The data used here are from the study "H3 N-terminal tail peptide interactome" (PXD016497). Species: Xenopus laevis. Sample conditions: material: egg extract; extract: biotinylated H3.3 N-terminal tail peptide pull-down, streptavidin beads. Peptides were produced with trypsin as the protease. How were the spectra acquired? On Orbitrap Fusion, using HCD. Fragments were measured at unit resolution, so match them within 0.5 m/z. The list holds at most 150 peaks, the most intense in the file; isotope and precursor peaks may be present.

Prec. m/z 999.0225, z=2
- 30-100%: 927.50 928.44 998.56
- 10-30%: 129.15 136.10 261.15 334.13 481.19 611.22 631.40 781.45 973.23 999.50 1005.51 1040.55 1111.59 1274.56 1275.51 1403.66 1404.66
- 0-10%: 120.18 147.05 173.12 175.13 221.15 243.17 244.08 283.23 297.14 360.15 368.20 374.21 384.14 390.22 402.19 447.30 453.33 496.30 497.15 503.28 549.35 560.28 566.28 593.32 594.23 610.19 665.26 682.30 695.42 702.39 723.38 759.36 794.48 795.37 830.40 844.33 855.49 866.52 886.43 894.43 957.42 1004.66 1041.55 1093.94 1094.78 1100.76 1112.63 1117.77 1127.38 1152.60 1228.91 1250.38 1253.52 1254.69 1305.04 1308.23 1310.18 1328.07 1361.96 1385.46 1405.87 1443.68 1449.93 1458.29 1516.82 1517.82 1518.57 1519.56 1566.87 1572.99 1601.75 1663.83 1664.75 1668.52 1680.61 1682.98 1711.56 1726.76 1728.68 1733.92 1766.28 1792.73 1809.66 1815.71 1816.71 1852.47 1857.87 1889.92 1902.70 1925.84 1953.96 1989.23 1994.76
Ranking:
1. GYIFLEYALPAQAQDAVK [99%]
Mods: none
Molecular formula: C94H141N21O27
Calculated monoisotopic mass: 1996.0306 Da
Precursor error: -0.1 ppm
Share of listed intensity explained: 53%
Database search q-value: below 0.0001
Protein match: Eukaryotic translation initiation factor 3 subunit B (eif3b, Q569Z1)
Protein's organism: Xenopus laevis
Fragment assignments:
- 147.05: y1 +K
- 560.28: y5
- 631.40: y6 +A
- 759.36: y7 +Q
- 830.40: y8 +A
- 927.50: y9 +P
- 1040.55: y10 +L
- 1111.59: y11 +A
- 1274.56: y12 +Y
- 1403.66: y13 +E
- 702.39: y13^2+
- 1516.82: y14 +L
- 221.15: b2 +GY
- 334.13: b3 +I
- 481.19: b4 +F
- 723.38: b6 +LE
- 886.43: b7 +Y
- 957.42: b8 +A
- 129.15: y1-18
- 453.33: a4
- 566.28: a5
- 695.42: a6
- 120.18: Imm-F
- 136.10: Imm-Y
- 928.44: y9 isotope
- 1041.55: y10 isotope
- 1112.63: y11 isotope
- 1275.51: y12 isotope
- 1404.66: y13 isotope
- 1517.82: y14 isotope